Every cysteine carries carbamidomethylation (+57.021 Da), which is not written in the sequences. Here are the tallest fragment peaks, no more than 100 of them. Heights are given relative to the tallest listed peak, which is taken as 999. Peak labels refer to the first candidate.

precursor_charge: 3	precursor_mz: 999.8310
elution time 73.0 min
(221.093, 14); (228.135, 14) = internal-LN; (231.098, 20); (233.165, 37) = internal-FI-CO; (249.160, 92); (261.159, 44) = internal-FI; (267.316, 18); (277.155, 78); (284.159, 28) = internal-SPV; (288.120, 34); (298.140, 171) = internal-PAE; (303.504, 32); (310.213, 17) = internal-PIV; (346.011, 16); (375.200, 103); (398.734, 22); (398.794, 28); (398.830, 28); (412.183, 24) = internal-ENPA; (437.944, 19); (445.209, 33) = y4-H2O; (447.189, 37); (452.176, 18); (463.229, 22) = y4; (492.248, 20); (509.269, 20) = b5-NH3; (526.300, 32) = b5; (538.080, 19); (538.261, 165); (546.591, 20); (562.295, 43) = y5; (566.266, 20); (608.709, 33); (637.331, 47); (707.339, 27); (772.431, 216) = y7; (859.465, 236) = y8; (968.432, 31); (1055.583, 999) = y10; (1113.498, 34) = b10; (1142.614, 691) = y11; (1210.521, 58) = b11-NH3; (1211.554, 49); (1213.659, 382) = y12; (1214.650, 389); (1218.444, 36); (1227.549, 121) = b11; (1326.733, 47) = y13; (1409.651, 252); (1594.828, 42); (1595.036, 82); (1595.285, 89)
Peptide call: GLLNQDDVEENPAEFIASPVSPIVNSSR 0.90
PTMs: none
Chemical formula: C129H205N35O47
Calculated mass: 2996.4727 Da
Mass error: -0.5 ppm
Cleavages seen: 11 of 27
Protein match: Nebula, putative (G4M1T0)
Protein positions: 185-212
Precursor neutral mass: 2996.471 Da

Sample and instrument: The sample is from Schistosoma mansoni. Proteolysis was carried out with trypsin.